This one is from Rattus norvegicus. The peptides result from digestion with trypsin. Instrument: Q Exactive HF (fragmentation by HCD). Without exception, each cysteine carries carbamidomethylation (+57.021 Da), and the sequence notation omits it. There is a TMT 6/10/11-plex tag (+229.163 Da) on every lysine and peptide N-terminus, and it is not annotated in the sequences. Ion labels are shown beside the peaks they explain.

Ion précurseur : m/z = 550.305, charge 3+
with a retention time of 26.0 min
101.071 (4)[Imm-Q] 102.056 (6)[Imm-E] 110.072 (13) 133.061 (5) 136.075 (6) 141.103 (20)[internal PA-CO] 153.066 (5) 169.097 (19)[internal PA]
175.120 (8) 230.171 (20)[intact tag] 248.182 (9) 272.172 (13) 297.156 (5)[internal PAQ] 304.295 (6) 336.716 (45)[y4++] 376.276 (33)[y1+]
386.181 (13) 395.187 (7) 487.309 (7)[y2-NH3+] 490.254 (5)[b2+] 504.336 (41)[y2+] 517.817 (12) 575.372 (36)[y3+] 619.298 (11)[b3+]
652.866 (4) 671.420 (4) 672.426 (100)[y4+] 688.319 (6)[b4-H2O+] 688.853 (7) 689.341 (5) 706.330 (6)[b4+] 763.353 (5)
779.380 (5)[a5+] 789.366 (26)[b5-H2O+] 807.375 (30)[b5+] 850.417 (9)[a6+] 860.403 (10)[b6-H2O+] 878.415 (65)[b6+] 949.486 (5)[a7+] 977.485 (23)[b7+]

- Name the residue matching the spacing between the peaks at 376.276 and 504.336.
  The observed gap, 128.060, agrees with the residue mass of glutamine (Q), 128.059.

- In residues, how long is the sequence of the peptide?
  11 residues long.

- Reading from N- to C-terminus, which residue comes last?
  The residue is lysine (K).

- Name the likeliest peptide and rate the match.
  1. MEESTAVPAQK | 0.99

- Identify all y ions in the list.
  y1, y2, y3 and y4.